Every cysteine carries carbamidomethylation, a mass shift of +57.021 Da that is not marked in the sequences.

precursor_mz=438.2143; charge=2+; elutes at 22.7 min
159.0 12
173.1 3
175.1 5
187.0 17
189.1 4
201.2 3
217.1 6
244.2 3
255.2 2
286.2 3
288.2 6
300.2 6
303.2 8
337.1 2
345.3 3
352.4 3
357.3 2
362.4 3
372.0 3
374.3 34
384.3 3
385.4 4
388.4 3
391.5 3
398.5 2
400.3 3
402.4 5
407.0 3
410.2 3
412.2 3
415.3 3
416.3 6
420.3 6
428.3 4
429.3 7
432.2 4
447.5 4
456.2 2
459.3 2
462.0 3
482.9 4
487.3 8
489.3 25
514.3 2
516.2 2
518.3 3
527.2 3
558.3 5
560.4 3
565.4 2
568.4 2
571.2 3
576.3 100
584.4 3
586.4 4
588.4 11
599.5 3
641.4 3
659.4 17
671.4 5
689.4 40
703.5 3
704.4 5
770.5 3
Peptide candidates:
#1 DALSDAGAR: 0.99
Mass error: -0.5 ppm
Bonds covered: 6 of 8
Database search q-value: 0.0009
Observed mass: 874.414 Da
Stretches of unproven order: D1-A2, G7-A8
Peak labels:
mz,ion
159.0,a2
175.1,y1
187.0,b2
286.2,y3-NH3
300.2,b3
303.2,y3
374.3,y4
489.3,y5
558.3,y6-H2O
576.3,y6
671.4,y7-H2O
689.4,y7

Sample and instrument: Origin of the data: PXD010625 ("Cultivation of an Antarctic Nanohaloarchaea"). Conditions of this sample: run type: fraction series; organism: Candidatus Nanohaloarchaeum antarcticus with Halorubrum lacusprofundi (enrichment co-culture); material: cells (whole cell protein extract); extract: SDS-PAGE gel slice, in-gel trypsin digest; fraction: gel slice 52-95 kDa. Peptides were generated by digestion with trypsin. Spectrometer: Orbitrap Fusion Lumos. MS2 resolution: low (0.5 m/z tolerance).